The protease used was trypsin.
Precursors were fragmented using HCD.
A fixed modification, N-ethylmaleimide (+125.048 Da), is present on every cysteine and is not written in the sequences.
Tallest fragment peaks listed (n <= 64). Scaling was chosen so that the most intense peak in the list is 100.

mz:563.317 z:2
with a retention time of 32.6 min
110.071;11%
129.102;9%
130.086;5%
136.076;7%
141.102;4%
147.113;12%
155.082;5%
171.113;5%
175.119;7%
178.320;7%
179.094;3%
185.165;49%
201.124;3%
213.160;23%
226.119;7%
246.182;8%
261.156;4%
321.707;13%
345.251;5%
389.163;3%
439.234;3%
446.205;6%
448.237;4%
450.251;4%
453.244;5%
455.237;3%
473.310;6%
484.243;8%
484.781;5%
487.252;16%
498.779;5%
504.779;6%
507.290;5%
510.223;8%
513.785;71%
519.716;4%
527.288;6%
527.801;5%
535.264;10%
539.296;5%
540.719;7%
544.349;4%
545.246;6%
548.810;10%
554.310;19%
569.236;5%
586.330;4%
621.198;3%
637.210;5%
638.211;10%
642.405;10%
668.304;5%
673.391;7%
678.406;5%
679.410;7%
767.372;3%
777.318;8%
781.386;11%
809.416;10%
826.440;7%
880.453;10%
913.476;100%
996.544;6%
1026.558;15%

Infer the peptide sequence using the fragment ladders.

At charge 2+, a precursor m/z of 563.317 gives a neutral mass of 1124.619 Da.

The y-ion series, read from the C-terminus, with a start of 19.018 (water plus a proton):
y1 147.113: +128.095 = K
y2 246.182: +99.069 = V
y3 345.251: +99.069 = V
y ion 473.310: +128.059 = possibly Q, or A + G (order not shown)
y ion 544.349: +71.039 = A
y ion 673.391: +129.042 = E
y ion 826.440: +153.049 = H(+15.99)
y ion 913.476: +87.036 = S
y ion 1026.558: +113.082 = L/I
Going from the last y ion to the whole peptide (MH+): 99.07 = V

In the b series, reading runs from the N-terminus and begins at a proton (1.007):
b2 213.160: +212.153 = possibly L/I + V (order not shown)
b ion 453.244: +240.084 = an unresolved gap
b ion 781.386: +328.142 = an unresolved gap
b ion 880.453: +99.067 = V
What is left from the last b ion to MH+ less water: 227.16 = possibly K + V (order not shown)

These singly charged ions give only part of the sequence: VLSH[Oxidation]EA(128.059 Da)VVK. I and L are not distinguished.

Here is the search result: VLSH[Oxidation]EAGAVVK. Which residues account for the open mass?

128.059 = GA (calculated 128.059)
The whole peptide comes to 1124.619 Da, against 1124.619 measured.

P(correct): 90%
Peak labels: 147.113 y(1)+, 246.182 y(2)+, 345.251 y(3)+, 473.310 y(5)+, 544.349 y(6)+, 673.391 y(7)+, 826.440 y(8)+, 913.476 y(9)+, 1026.558 y(10)+, 513.785 y(10)++, 213.160 b(2)+, 453.244 b(4)+, 781.386 b(8)+, 880.453 b(9)+, 129.102 y(1)-H2O+, 130.086 y(1)-NH3+, 809.416 y(8)-NH3+, 448.237 y(9)-H2O++, 504.779 y(10)-H2O++, 185.165 a(2)+, 554.310 prec-H2O++, 171.113 AV internal, 201.124 LS internal, 110.071 Imm-H